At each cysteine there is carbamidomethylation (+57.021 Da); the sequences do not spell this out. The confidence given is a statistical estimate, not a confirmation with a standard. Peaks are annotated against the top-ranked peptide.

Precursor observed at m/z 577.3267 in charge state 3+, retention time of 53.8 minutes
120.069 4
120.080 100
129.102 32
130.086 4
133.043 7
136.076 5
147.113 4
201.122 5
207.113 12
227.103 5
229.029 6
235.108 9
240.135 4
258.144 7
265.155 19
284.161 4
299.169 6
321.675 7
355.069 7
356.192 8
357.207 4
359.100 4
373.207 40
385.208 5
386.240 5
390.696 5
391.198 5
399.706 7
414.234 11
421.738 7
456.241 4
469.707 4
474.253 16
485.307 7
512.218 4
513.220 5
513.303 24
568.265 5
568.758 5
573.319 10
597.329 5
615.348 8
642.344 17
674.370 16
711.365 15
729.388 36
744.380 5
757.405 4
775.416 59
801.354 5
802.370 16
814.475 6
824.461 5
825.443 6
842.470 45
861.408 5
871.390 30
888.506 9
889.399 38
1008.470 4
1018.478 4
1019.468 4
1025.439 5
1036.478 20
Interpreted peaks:
* 147.113 = y1
* 373.207 = y3
* 474.253 = y4
* 573.319 = y5
* 674.370 = y6
* 775.416 = y7
* 888.506 = y8
* 386.240 = b4
* 615.348 = b6
* 729.388 = b7
* 842.470 = b8
* 421.738 = b8(2+)
* 129.102 = y1-H2O
* 130.086 = y1-NH3
* 258.144 = y2-H2O
* 456.241 = y4-H2O
* 757.405 = y7-H2O
* 597.329 = b6-H2O
* 299.169 = b6-H2O(2+)
* 356.192 = b7-H2O(2+)
* 824.461 = b8-H2O
* 825.443 = b8-NH3
* 814.475 = a8
Match: KGISQTNLITTVTPEK - confident
Modified residues: none | Error: -2.2 ppm | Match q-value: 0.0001 | Protein match: Band 4.1-like protein 3 (EPB41L3, Q9Y2J2) | Location: 457-472 | Species: Homo sapiens | Observed mass: 1728.958 Da | Residues whose order the peaks leave open: K1-S4, Q5-T6, P14-E15

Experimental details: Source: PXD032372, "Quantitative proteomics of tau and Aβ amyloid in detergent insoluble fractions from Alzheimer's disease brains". Sample from Homo sapiens. Conditions of this sample: material: frontal cortex; clinical group: Alzheimer's disease. Proteins were proteolysed with Lys-N. Acquisition details: instrument Orbitrap Eclipse, fragmentation HCD.